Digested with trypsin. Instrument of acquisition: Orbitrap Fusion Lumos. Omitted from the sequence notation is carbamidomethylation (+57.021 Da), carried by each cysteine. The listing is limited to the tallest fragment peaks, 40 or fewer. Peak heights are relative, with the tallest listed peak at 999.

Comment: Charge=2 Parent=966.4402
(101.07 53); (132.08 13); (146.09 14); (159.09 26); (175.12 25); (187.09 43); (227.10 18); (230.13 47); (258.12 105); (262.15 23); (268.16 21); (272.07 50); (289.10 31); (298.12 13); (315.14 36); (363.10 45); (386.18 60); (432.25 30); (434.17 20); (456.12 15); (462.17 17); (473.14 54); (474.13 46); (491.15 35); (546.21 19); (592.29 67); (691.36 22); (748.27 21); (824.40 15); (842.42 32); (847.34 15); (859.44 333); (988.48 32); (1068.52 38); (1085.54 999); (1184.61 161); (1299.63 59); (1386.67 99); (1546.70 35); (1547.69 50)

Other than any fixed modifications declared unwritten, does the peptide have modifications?
Negative.

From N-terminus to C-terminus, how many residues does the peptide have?
It contains 17 residues.

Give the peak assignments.
- 1085.54: y10
- 859.44: y8
- 1184.61: y11
- 258.12: b2
- 1386.67: y13
- 592.29: y5
- 386.18: b3
- 1299.63: y12
- 101.07: immonium Q
- 1547.69: y14 13C
- 230.13: a2
- 363.10: int. CSD
- 1068.52: y10-17
- 315.14: int. WQ
- 491.15: int. QCSD
- 1546.70: y14
- 842.42: y8-17
- 988.48: y9
- 289.10: int. QC
- 432.25: y4
- 159.09: immonium W
- 175.12: y1
- 262.15: y2
- 748.27: b6
- 268.16: int. PAV
- 546.21: b4
- 227.10: int. PE
- 462.17: int. CSDV
- 847.34: b7

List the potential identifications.
AWQCSDVPEPAVCGISR
How sure: 99%

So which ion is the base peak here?
At m/z 1085.54: y10, corresponding to the last 10 residues (PEPAVCGISR), charge 1+.